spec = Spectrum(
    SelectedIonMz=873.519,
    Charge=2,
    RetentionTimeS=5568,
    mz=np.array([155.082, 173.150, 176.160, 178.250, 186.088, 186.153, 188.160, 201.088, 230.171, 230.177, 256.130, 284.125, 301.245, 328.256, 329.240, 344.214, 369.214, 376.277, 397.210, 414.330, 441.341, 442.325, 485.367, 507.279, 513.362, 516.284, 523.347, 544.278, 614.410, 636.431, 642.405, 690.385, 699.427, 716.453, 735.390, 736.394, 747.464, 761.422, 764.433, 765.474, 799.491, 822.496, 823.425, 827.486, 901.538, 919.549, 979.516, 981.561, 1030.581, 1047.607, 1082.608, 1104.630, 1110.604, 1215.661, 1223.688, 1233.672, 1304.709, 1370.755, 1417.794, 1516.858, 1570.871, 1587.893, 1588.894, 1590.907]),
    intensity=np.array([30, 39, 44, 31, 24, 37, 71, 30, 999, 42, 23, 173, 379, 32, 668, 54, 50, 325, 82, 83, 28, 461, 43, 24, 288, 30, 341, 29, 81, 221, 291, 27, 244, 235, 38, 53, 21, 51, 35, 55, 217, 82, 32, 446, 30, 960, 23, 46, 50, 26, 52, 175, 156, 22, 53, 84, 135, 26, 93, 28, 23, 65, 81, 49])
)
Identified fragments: 376.277 -> y1 +K[TMT6plex] | 523.347 -> y2 +F | 636.431 -> y3 +I | 765.474 -> y4 +E | 822.496 -> y5 +G | 919.549 -> y6 +P | 1047.607 -> y7 +Q | 1104.630 -> y8 +G | 1233.672 -> y9 +E | 1304.709 -> y10 +A | 1417.794 -> y11 +I | 329.240 -> b1 +[TMT6plex]-V | 442.325 -> b2 +I | 513.362 -> b3 +A | 642.405 -> b4 +E | 699.427 -> b5 +G | 827.486 -> b6 +Q | 981.561 -> b8 +PG | 1110.604 -> b9 +E | 1223.688 -> b10 +I | 1370.755 -> b11 +F | 747.464 -> y4-H2O | 901.538 -> y6-H2O | 1030.581 -> y7-NH3 | 1215.661 -> y9-H2O | 301.245 -> a1 | 414.330 -> a2 | 485.367 -> a3 | 614.410 -> a4 | 799.491 -> a6 | 1082.608 -> a9 | 155.082 -> internal PG | 186.088 -> internal GQ | 201.088 -> internal AE | 284.125 -> internal PGE | 397.210 -> internal PGEI | 544.278 -> internal PGEIF | 230.171 -> cleaved tag
Candidate peptides:
* [TMT6plex]-VIAEGQPGEIFK[TMT6plex] | 99%
Mods: a TMT 6/10/11-plex tag on the N-terminus and a TMT 6/10/11-plex tag on K12
Chemical formula: C75[13C]8H134N16[15N]2O22
Theoretical neutral mass: 1745.0129 Da
Intensity explained: 86%
Bonds covered: 11 of 11
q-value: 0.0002
Species: Desulfitobacterium hafniense
Stretches of unproven order: none

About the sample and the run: The sample was prepared from Desulfitobacterium hafniense DCB-2. Experimental condition: strain: DCB-2; material: cells; extract: OFF-Gel peptide fraction; fraction: 02. Proteolysis was carried out with trypsin. Recorded with HCD fragmentation (instrument: Orbitrap Fusion Lumos).